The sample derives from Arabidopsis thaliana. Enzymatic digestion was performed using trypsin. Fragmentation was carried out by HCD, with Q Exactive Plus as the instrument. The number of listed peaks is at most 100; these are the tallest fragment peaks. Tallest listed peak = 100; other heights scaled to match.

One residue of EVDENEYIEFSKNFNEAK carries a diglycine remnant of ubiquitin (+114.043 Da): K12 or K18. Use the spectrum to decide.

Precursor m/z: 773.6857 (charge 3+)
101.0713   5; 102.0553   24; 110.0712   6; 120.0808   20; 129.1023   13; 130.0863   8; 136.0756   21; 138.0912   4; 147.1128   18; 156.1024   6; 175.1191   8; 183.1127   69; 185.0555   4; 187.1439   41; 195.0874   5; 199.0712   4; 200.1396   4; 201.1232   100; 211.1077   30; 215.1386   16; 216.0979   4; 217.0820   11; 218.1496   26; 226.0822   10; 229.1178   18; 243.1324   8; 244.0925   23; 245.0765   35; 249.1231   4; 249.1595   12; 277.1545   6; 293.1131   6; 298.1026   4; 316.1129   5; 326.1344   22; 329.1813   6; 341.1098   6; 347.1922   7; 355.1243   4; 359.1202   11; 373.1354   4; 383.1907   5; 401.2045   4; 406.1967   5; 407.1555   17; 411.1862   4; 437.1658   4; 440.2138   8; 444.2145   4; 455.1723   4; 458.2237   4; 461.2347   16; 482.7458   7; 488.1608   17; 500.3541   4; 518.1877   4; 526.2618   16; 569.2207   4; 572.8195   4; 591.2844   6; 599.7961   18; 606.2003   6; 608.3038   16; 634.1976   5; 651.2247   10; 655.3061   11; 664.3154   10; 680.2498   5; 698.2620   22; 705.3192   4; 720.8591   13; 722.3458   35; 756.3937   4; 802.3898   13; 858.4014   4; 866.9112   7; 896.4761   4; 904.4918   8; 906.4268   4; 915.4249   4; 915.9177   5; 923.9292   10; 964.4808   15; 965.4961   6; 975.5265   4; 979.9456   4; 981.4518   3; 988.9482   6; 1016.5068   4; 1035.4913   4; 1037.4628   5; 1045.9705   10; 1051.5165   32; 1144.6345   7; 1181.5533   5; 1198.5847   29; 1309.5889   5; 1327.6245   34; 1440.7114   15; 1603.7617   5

Result: site K12, EVDENEYIEFSK(gg)NFNEAK. Compatible with y1 at 147.1128, y2 at 218.1496 and y5 at 608.3038: K12. Not compatible: K18.

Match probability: 99%
Explained peaks: a1 102.0553, imm F 120.0808, y1-H2O 129.1023, y1-NH3 130.0863, imm Y 136.0756, y1 147.1128, y2-H2O 200.1396, a2 201.1232, b2-H2O 211.1077, internal-IE-CO 215.1386, internal-EN-CO 216.0979, internal-DE-CO 217.0820, y2 218.1496, internal-EN-H2O 226.0822, b2 229.1178, internal-IE 243.1324, internal-EN 244.0925, internal-DE 245.0765, internal-YI-CO 249.1595, internal-YI 277.1545, internal-EY 293.1131, b3-H2O 326.1344, y3-H2O 329.1813, internal-DEN-H2O 341.1098, y3 347.1922, internal-ENE-H2O 355.1243, internal-DEN 359.1202, internal-ENE 373.1354, internal-EYI 406.1967, internal-NEY 407.1555, b4-H2O 455.1723, y4 461.2347, y7^2+ 482.7458, internal-DENE 488.1608, y8^2+ 526.2618, b5-H2O 569.2207, internal-FSK(gg)N 591.2844, y9^2+ 599.7961, y5 608.3038, y10-H2O^2+ 655.3061, y10^2+ 664.3154, b6-H2O 698.2620, y6-NH3 705.3192, y11^2+ 720.8591, y6 722.3458, y12^2+ 802.3898, y13-NH3^2+ 858.4014, y13^2+ 866.9112, y14-NH3^2+ 915.4249, y14^2+ 923.9292, y7 964.4808, y15-NH3^2+ 979.9456, y16-NH3^2+ 1037.4628, y16^2+ 1045.9705, y8 1051.5165, y9-NH3 1181.5533, y9 1198.5847, y10 1327.6245, y11 1440.7114, y12 1603.7617